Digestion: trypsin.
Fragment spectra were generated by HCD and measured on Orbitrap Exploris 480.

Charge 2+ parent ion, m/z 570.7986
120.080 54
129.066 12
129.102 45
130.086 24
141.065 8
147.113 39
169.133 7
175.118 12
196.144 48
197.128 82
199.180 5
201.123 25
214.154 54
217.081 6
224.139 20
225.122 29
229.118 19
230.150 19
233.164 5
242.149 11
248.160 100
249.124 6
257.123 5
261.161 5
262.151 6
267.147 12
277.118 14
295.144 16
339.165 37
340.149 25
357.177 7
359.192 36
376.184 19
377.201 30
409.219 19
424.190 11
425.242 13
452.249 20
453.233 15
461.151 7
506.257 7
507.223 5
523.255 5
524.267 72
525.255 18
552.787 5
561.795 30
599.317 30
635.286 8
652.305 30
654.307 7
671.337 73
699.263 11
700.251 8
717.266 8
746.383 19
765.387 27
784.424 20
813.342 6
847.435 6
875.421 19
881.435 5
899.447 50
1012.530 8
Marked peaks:
147.11,y1
248.16,y2
377.20,y3
524.27,y4
671.34,y5
784.42,y6
899.45,y7
1012.53,y8
242.15,b2
357.18,b3
129.10,y1-H2O
130.09,y1-NH3
230.15,y2-H2O
359.19,y3-H2O
506.26,y4-H2O
654.31,y5-NH3
881.44,y7-H2O
224.14,b2-H2O
225.12,b2-NH3
339.17,b3-H2O
340.15,b3-NH3
452.25,b4-H2O
453.23,b4-NH3
599.32,b5-H2O
746.38,b6-H2O
875.42,b7-H2O
214.15,a2
561.80,parent-H2O++
201.12,int. LD-CO
229.12,int. LD
233.16,int. LF-CO
249.12,int. FE-CO
261.16,int. LF
267.15,int. FF-CO
277.12,int. FE
295.14,int. FF
376.18,int. DLF
523.26,int. DLFF
120.08,immonium F
Leading candidate: QLDLFFETK
Confidence in the match: 99%
PTMs: none
Molecular formula: C54H81N11O16
Share of listed intensity explained: 73%
Order not shown by the fragments: none
Further peaks fit a co-eluting peptide: QQSEEDLLLQDFSR (3+), giving y1 175.12, b2 257.12, y2 262.15, y3 409.22, y5 652.31, b6 717.27, y6 765.39